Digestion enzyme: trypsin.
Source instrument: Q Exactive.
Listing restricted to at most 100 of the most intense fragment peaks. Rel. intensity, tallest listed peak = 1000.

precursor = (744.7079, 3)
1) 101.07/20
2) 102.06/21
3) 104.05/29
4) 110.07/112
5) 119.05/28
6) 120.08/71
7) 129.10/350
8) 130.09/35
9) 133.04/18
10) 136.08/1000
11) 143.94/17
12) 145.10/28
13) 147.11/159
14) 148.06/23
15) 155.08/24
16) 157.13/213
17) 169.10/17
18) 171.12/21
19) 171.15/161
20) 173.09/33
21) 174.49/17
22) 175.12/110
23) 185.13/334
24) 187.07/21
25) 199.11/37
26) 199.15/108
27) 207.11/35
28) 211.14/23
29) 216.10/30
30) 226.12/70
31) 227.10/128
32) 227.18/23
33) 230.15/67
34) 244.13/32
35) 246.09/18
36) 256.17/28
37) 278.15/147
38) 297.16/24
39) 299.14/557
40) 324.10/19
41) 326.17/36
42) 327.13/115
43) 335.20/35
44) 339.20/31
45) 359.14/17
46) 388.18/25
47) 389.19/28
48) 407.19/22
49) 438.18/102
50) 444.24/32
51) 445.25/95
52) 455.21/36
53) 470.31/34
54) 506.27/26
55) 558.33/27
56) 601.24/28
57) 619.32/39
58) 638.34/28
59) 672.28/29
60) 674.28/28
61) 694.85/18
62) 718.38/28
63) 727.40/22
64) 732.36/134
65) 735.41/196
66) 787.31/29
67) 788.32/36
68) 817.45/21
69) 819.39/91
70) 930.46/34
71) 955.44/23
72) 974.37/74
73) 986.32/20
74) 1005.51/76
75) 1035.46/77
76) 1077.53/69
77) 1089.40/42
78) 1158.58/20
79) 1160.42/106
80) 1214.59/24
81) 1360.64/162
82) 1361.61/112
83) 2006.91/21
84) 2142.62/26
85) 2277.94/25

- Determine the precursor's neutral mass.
  The expression (m/z − 1.00728) × 3 evaluates to 2231.102 Da.

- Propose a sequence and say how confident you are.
  LAATANTTKPEVSESPEVEMK
Certainty: 0.99
Close rivals: -

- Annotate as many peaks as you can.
  102.06 -> E immonium; 104.05 -> M immonium; 129.10 -> y(1)-H2O; 130.09 -> y(1)-NH3; 147.11 -> y(1); 157.13 -> a(2); 185.13 -> b(2); 226.12 -> internal-AAT-H2O; 244.13 -> internal-AAT; 256.17 -> b(3); 278.15 -> y(2); 326.17 -> internal-PEV; 339.20 -> b(4)-H2O; 389.19 -> y(3)-H2O; 407.19 -> y(3); 455.21 -> internal-PEVE; 506.27 -> y(4); 732.36 -> y(6); 819.39 -> y(7); 1035.46 -> y(9); 1360.64 -> y(12)

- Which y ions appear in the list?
  y1, y2, y3, y4, y6, y7, y9 and y12.